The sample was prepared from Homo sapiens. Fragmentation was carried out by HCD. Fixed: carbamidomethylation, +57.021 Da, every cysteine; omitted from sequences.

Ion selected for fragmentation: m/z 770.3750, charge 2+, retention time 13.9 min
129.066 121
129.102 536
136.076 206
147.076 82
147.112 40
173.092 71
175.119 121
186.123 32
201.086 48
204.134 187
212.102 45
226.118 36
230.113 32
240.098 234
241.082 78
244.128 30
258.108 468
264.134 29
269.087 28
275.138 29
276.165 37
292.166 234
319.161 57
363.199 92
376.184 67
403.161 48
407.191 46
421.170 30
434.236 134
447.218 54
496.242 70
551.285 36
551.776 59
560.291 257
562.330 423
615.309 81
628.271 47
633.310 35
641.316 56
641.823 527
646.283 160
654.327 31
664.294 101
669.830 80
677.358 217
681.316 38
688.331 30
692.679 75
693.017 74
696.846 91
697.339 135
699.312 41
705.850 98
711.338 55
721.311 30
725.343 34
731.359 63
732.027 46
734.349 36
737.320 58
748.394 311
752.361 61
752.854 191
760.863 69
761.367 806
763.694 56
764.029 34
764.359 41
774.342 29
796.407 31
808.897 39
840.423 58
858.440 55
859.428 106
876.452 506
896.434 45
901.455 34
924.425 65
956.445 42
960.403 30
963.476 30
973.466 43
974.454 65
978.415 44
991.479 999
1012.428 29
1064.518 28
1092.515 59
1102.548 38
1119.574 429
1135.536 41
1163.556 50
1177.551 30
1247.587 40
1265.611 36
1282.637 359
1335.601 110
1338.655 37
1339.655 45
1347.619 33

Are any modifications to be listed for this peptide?
No, none to report.

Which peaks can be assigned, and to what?
175.119 = y1, 276.165 = y2, 363.199 = y3, 434.236 = y4, 562.330 = y5, 677.358 = y6, 748.394 = y7, 876.452 = y8, 991.479 = y9, 496.242 = y9++, 1119.574 = y10, 560.291 = y10++, 1282.637 = y11, 641.823 = y11++, 705.850 = y12++, 258.108 = b2, 421.170 = b3, 664.294 = b5, 978.415 = b8, 1177.551 = b10, 858.440 = y8-H2O, 859.428 = y8-NH3, 973.466 = y9-H2O, 974.454 = y9-NH3, 1102.548 = y10-NH3, 551.285 = y10-H2O++, 551.776 = y10-NH3++, 1265.611 = y11-NH3, 633.310 = y11-NH3++, 696.846 = y12-H2O++, 697.339 = y12-NH3++, 240.098 = b2-H2O, 241.082 = b2-NH3, 403.161 = b3-H2O, 646.283 = b5-H2O, 774.342 = b6-H2O, 960.403 = b8-H2O, 1347.619 = b12-H2O, 230.113 = a2, 761.367 = p-H2O++, 244.128 = internal KD, 292.166 = internal YK, 407.191 = internal YKD, 136.076 = immonium Y

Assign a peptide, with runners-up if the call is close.
EQYKDQADKASTR
Confidence: high